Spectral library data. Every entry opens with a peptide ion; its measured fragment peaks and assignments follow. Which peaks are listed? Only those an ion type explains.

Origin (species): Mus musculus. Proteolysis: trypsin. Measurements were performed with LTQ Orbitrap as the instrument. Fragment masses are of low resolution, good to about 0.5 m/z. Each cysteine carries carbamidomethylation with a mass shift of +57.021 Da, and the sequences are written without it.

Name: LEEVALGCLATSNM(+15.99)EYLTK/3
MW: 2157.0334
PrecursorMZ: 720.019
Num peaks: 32
243.10 20 b2
361.20 11 y3
372.08 11 b3
471.23 21 b4
501.21 10 y8^2+
524.30 21 y4
528.80 11 b10^2+
542.30 21 b5
551.93 34 y9^2+
587.30 18 y10^2+
653.37 13 y5
655.37 72 b6
656.39 16 b6 13C
752.61 100 y13^2+
800.33 42 y6
809.19 39 y14^2+
844.73 55 y15^2+
872.44 31 b8
899.63 18 b16^2+
914.51 30 y7
915.51 19 y7 13C
956.27 16 b17^2+
958.55 24 y17^2+
985.50 20 b9
986.54 12 b9 13C
1001.45 31 y8
1002.55 14 y8 13C
1006.94 31 b18^2+
1056.63 18 b10
1102.52 30 y9
1103.56 13 y9 13C
1173.49 12 y10
Certainty: secure, 99%

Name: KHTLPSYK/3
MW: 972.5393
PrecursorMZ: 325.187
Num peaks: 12
231.92 19 b4-18^2+
240.72 39 b4^2+
247.74 100 y4^2+
266.21 4 b2
367.25 9 b3
368.23 2 b3 13C
397.29 5 y3
398.19 1 y3 13C
480.36 11 b4
481.35 3 b4 13C
494.36 63 y4
495.33 18 y4 13C
Certainty: secure, 99%

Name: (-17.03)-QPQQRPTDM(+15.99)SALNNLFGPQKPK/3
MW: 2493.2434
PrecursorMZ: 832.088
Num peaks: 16
576.01 50 b10-18^2+
597.43 17 y5
621.42 81 b5
622.48 16 b5 13C
654.40 70 y6
655.43 22 y6 13C
791.05 35 b14^2+
801.58 100 y7
802.59 67 y7 13C
819.43 21 b7
914.60 21 y8
934.54 30 b8
1142.81 44 y10
1239.52 31 b11
1352.69 17 b12
1353.61 15 b12 13C
Certainty: secure, 99%

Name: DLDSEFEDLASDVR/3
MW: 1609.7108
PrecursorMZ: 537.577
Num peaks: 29
229.05 23 b2
274.13 33 y2
326.18 4 b3-18
344.13 7 b3
388.21 6 y7^2+
389.22 20 y3
476.26 100 y4
477.14 12 y4 13C
523.91 8 b9-18^2+
526.08 42 y9^2+
529.29 14 y5-18
542.17 4 b5-18
547.33 70 y5
548.45 12 y5 13C
559.29 9 b10-18^2+
560.25 12 b5
568.38 54 b10^2+
611.81 11 b11^2+
634.40 14 y11^2+
660.49 9 y6 or b12-18^2+
691.99 84 y12^2+
707.35 9 b6
775.47 7 y7
836.34 14 b7
837.51 3 b7 13C
951.39 55 b8
952.42 17 b8 13C
1064.48 19 b9
1065.47 5 b9 13C
Certainty: secure, 99%